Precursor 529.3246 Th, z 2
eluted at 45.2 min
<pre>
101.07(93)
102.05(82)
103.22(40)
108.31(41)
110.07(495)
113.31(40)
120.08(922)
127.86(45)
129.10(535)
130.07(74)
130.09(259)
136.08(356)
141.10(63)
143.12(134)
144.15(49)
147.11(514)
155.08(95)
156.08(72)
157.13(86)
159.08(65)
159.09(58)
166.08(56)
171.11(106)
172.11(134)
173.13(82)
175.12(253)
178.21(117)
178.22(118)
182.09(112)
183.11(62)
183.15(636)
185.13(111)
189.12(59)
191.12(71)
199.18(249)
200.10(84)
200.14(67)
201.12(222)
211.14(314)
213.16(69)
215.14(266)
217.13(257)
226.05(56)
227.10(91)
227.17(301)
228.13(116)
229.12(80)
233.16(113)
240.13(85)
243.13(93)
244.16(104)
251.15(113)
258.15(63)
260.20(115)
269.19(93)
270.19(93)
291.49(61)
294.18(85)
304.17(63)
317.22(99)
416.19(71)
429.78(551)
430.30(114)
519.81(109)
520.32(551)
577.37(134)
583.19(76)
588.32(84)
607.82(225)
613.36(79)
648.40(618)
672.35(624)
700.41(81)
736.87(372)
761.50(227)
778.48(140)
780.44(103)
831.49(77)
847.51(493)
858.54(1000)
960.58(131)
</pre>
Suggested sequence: QAPIAFLGLK, 99%
Modified residues: none; Molecular formula: C51H84N12O12; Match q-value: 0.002; Cleavage: one end was not made by the enzyme; Residues the ladder does not order: Q1-A2
Fragment matches: a_1 at 101.07; immonium F at 120.08; y_1-H2O at 129.10; y_1-NH3 at 130.09; y_1 at 147.11; a_2 at 172.11; b_2-H2O at 182.09; b_2 at 200.10; y_2 at 260.20; y_3 at 317.22; y_8²⁺ at 429.78; y_4 at 430.30; parent-H2O²⁺ at 520.32; y_5 at 577.37; y_6 at 648.40; y_7 at 761.50; b_8-H2O at 780.44; y_8 at 858.54

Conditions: Sample conditions: run type: standard; material: synthetic tryptic peptide pool. Instrument used: Orbitrap Fusion ETD. Fragmentation used: HCD. Source: synthetic peptides.